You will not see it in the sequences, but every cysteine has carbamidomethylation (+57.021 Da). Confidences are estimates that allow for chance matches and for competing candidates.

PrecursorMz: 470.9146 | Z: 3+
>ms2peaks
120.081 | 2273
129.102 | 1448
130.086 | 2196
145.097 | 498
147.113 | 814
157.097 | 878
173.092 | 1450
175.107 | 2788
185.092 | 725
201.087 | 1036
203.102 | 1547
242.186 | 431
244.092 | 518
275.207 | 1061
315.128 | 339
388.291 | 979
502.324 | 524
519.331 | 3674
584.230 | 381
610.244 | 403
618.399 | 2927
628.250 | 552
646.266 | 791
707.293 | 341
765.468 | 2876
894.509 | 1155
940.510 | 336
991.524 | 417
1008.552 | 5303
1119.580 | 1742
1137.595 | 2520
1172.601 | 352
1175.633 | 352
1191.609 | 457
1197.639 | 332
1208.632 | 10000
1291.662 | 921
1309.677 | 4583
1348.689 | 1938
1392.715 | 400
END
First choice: TTAENEFVMLKK
Assignment confidence: firm
Other possibilities: none close
PTMs: none | Elemental formula: C62H103N15O20S | Calculated monoisotopic mass: 1409.7225 Da | Error: -0.3 ppm | Matched intensity: 90% | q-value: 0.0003 | Precursor neutral mass: 1409.722 Da | Order not fixed by the main ion series: none
Marked peaks:
1208.63 → y10
1008.55 → y8
1309.68 → y11
519.33 → y4
618.40 → y5
765.47 → y6
175.11 → a2
1137.60 → y9
120.08 → F immonium
130.09 → y1-NH3
1119.58 → y9-H2O
203.10 → b2
173.09 → internal TA
129.10 → y1-H2O
894.51 → y7
275.21 → y2
201.09 → internal AE
388.29 → y3
1291.66 → y11-H2O
147.11 → y1
646.27 → b6
185.09 → b2-H2O
628.25 → b6-H2O
244.09 → internal EN
145.10 → internal TA-CO
1191.61 → y10-NH3
242.19 → internal LK
991.52 → y8-NH3
315.13 → internal AEN

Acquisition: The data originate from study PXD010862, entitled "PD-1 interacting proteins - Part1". In terms of species, the sample is from Mus musculus. Conditions of this sample: material: CD4+ effector T cells; extract: Strep-Tactin affinity purification of PD-1 complexes. The digesting enzyme was trypsin. The mass spectrometer was Orbitrap Fusion Lumos. These are deconvoluted peaks, so an ion of higher charge, the precursor included, can appear at its 1+ m/z.